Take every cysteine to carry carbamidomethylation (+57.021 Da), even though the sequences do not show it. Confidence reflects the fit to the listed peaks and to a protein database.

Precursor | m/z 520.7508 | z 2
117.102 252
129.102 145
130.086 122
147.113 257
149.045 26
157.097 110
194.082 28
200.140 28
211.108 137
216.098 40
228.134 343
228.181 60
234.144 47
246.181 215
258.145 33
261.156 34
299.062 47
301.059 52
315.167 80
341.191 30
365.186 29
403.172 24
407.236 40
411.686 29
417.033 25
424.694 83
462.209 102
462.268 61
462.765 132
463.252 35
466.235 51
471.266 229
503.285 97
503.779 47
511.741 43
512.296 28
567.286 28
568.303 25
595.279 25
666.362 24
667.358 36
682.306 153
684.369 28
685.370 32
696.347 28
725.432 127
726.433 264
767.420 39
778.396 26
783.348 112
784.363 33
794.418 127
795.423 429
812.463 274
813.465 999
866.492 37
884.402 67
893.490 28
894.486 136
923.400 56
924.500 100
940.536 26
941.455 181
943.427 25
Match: VGTTSETMSK
ID confidence: 99%
Precursor mass error: +1.4 ppm
Explained intensity: 20%
Peak identities:
117.102 252 unknown
129.102 145 a2
130.086 122 y1-NH3
147.113 257 y1
149.045 26 unknown
157.097 110 b2
194.082 28 unknown
200.140 28 unknown
211.108 137 unknown
216.098 40 unknown
228.134 343 unknown
228.181 60 unknown
234.144 47 y2
246.181 215 unknown
258.145 33 b3
261.156 34 unknown
299.062 47 unknown
301.059 52 unknown
315.167 80 unknown
341.191 30 unknown
365.186 29 y3
403.172 24 unknown
407.236 40 unknown
411.686 29 unknown
417.033 25 unknown
424.694 83 unknown
462.209 102 y9-H2O(2+)
462.268 61 unknown
462.765 132 unknown
463.252 35 unknown
466.235 51 y4
471.266 229 unknown
503.285 97 unknown
503.779 47 unknown
511.741 43 p-H2O(2+)
512.296 28 unknown
567.286 28 unknown
568.303 25 unknown
595.279 25 y5
666.362 24 unknown
667.358 36 unknown
682.306 153 y6
684.369 28 unknown
685.370 32 unknown
696.347 28 unknown
725.432 127 unknown
726.433 264 unknown
767.420 39 unknown
778.396 26 unknown
783.348 112 y7
784.363 33 unknown
794.418 127 unknown
795.423 429 unknown
812.463 274 unknown
813.465 999 unknown
866.492 37 unknown
884.402 67 y8
893.490 28 unknown
894.486 136 unknown
923.400 56 unknown
924.500 100 unknown
940.536 26 unknown
941.455 181 unknown
943.427 25 unknown
Apparently also in the isolation window: VQSPRPEVK, charge 2, m/z 520.30; its peaks: b2 228.134, y2 246.181, b3 315.167, y6 725.432, b7 794.418, y7 812.463, b8 893.490

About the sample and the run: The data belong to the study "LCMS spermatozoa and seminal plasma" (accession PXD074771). The material is from Equus caballus. Sample details: material: spermatozoa (semen pellet). Proteins were subjected to digestion with trypsin. Run on Q Exactive HF, fragmented with HCD.